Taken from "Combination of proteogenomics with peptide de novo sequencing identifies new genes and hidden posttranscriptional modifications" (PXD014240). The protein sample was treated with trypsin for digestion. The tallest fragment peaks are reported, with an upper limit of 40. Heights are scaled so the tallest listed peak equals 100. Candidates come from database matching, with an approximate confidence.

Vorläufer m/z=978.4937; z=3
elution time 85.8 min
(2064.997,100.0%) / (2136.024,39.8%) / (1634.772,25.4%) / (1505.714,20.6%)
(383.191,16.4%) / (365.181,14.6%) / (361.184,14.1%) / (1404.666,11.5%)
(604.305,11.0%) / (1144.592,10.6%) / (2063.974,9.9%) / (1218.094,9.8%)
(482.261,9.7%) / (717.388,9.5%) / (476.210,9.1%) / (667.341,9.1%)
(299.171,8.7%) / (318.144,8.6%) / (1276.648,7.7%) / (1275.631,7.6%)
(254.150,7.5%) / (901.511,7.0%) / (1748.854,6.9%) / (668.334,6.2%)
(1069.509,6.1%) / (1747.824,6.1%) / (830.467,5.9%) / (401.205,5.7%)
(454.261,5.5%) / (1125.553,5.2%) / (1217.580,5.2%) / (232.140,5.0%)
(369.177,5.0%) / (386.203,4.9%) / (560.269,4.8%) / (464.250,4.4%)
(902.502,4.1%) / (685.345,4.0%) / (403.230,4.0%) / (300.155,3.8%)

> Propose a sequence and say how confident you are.
EGITVNAIAPGYIETEMNEALLKDEGR - confident

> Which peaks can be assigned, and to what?
2064.997 [y18]; 2136.024 [y19]; 1634.772 [y14]; 1505.714 [y13]; 383.191 [b4-18]; 361.184 [y3]; 1404.666 [y12]; 604.305 [y5]; 1144.592 [y10]; 482.261 [b5-18]; 717.388 [y6]; 476.210 [y4]; 667.341 [b7-18]; 299.171 [int. NAI]; 318.144 [int. PGY]; 1275.631 [y11]; 901.511 [y8]; 668.334 [b7-17]; 1747.824 [y15]; 830.467 [y7]; 401.205 [b4]; 1217.580 [y22(2+)]; 232.140 [y2]; 386.203 [int. TVNA]; 560.269 [int. PGYIE]; 685.345 [b7]; 300.155 [b3]

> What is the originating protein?
Ketoreductase domain-containing protein (SMACR_06813, A0A8S8ZPS9), residues 193 to 219.

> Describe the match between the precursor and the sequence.
The calculated m/z is 978.4902, so the error is +3.6 ppm.

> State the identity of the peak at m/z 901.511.
m/z 901.511 corresponds to y8, i.e. the last 8 residues (ALLKDEGR), charge 1+.